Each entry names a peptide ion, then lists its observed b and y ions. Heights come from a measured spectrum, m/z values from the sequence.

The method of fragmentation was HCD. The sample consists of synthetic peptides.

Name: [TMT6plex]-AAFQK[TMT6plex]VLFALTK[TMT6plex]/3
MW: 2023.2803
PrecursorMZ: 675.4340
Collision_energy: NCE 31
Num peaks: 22
301.207 20 b1
372.244 10 b2
376.276 20 y1
477.323 31 y2
502.818 27 b5²⁺
519.313 4 b3
552.352 67 b6²⁺
590.407 31 y3
608.895 100 b7²⁺
647.371 6 b4
661.445 43 y4
682.429 65 b8²⁺
689.465 10 y8²⁺
717.947 63 b9²⁺
753.495 8 y9²⁺
774.489 35 b10²⁺
808.513 61 y5
825.013 16 b11²⁺
827.029 14 y10²⁺
862.547 33 y11²⁺
921.597 31 y6
1020.665 8 y7

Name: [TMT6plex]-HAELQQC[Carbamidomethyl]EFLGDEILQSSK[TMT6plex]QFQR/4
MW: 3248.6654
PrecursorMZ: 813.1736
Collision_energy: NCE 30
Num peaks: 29
175.119 3 y1
284.158 6 b3²⁺
340.700 6 b4²⁺
367.229 2 b1
404.729 14 b5²⁺
438.266 5 b2
468.759 17 b6²⁺
548.774 13 b7²⁺
555.317 3 y7²⁺
567.309 13 b3
613.295 30 b8²⁺
619.346 6 y8²⁺
675.888 10 y9²⁺
680.393 22 b4
686.829 15 b9²⁺
732.430 7 y10²⁺
796.952 14 y11²⁺
808.451 27 b5
854.465 16 y12²⁺
882.976 100 y13²⁺
936.510 14 b6
939.518 47 y14²⁺
1013.052 35 y15²⁺
1077.573 22 y16²⁺
1109.626 3 y7
1157.589 28 y17²⁺
1158.062 26 b18²⁺
1221.618 9 y18²⁺
1225.583 6 b8

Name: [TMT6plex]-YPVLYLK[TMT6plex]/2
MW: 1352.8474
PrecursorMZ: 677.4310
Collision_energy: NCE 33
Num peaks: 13
376.276 23 y1
393.234 100 b1
481.318 5 y6²⁺
489.360 17 y2
490.286 3 b2
589.355 9 b3
652.423 24 y3
702.439 12 b4
765.507 15 y4
864.576 4 y5
865.502 7 b5
961.628 68 y6
978.586 4 b6

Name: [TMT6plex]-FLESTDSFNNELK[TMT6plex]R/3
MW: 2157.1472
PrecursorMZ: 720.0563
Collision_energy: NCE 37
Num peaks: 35
175.119 31 y1
323.234 12 y3²⁺
377.239 44 b1
387.755 3 y4²⁺
444.777 6 y5²⁺
490.323 28 b2
501.798 6 y6²⁺
532.377 3 y2
575.333 6 y7²⁺
618.849 100 y8²⁺
619.365 81 b3
645.461 6 y3
676.362 6 y9²⁺
706.397 19 b4
726.886 6 y10²⁺
770.402 22 y11²⁺
774.503 3 y4
807.445 9 b5
834.923 19 y12²⁺
888.546 6 y5
891.465 34 y13²⁺
922.472 56 b6
992.525 31 b13²⁺
1009.504 19 b7
1149.658 6 y7
1156.572 6 b8
1236.690 12 y8
1270.615 3 b9
1351.717 3 y9
1384.658 3 b10
1452.764 3 y10
1513.701 3 b11
1539.797 9 y11
1626.785 6 b12
1668.839 6 y12

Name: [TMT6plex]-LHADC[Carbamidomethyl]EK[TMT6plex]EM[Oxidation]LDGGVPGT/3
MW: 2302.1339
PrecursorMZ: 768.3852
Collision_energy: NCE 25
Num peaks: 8
274.140 60 y3
666.377 1 b4
794.897 1 b9²⁺
851.439 1 b10²⁺
908.952 7 b11²⁺
937.463 1 b12²⁺
965.974 12 b13²⁺
1015.508 100 b14²⁺

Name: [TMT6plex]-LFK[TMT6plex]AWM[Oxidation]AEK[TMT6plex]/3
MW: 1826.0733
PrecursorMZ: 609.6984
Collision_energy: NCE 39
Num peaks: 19
343.254 76 b1
376.276 79 y1
424.294 63 b3²⁺
459.812 100 b4²⁺
490.323 30 b2
505.318 40 y2
552.852 93 b5²⁺
576.355 90 y3
626.370 12 b6²⁺
661.888 3 b7²⁺
669.386 5 y7²⁺
723.391 9 y4
726.410 10 b8²⁺
742.920 9 y8²⁺
847.581 7 b3
909.470 3 y5
918.618 12 b4
980.507 3 y6
1104.697 4 b5

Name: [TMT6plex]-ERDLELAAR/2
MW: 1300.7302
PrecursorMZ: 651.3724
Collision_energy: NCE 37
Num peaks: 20
175.119 100 y1
246.156 4 y2
317.193 4 y3
359.213 7 b1
430.277 28 y4
436.737 12 b5²⁺
472.270 16 y8²⁺
493.279 11 b6²⁺
515.314 8 b2
528.798 15 b7²⁺
564.317 16 b8²⁺
630.341 39 b3
672.404 28 y6
743.425 2 b4
787.431 14 y7
872.468 22 b5
943.532 4 y8
985.552 6 b6
1056.589 12 b7
1127.626 25 b8

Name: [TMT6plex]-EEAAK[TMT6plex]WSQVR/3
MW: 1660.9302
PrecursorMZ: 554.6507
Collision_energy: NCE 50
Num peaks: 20
175.119 100 y1
274.187 12 y2
359.213 37 b1
402.246 8 y3
488.255 46 b2
489.278 21 y4
494.297 58 b5²⁺
516.811 1 y6²⁺
552.330 7 y7²⁺
559.292 42 b3
587.337 10 b6²⁺
587.848 10 y8²⁺
630.330 35 b4
630.853 8 b7²⁺
652.370 4 y9²⁺
675.357 22 y5
694.882 3 b8²⁺
1032.615 2 y6
1174.689 2 y8
1303.732 2 y9

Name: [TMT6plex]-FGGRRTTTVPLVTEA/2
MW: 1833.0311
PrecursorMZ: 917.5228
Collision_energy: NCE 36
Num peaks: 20
219.098 12 y2
320.145 18 y3
377.239 18 b1
419.214 7 y4
434.260 10 b2
553.817 21 b8²⁺
594.335 13 y11²⁺
603.351 24 b9²⁺
629.350 47 y6
647.383 16 b4
651.878 43 b10²⁺
708.420 100 b11²⁺
728.419 10 y7
729.407 12 y14²⁺
757.954 59 b12²⁺
803.484 10 b5
808.478 21 b13²⁺
872.999 84 b14²⁺
1187.663 15 y11
1205.695 12 b9

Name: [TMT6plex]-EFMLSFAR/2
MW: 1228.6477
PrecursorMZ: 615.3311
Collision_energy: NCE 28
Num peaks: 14
175.119 100 y1
246.156 7 y2
359.213 51 b1
393.224 4 y3
480.257 10 y4
506.281 16 b2
593.341 17 y5
637.322 23 b3
724.381 8 y6
750.406 20 b4
837.438 26 b5
871.449 24 y7
984.506 15 b6
1055.543 23 b7

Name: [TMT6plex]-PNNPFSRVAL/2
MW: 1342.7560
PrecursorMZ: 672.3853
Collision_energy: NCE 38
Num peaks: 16
132.102 11 y1
203.139 15 y2
302.207 3 y3
441.266 25 b2
521.785 60 b7²⁺
545.341 7 y5
555.309 100 b3
571.319 18 b8²⁺
606.838 23 b9²⁺
652.362 5 b4
692.409 3 y6
789.462 37 y7
799.430 22 b5
886.462 17 b6
903.505 18 y8
1017.548 8 y9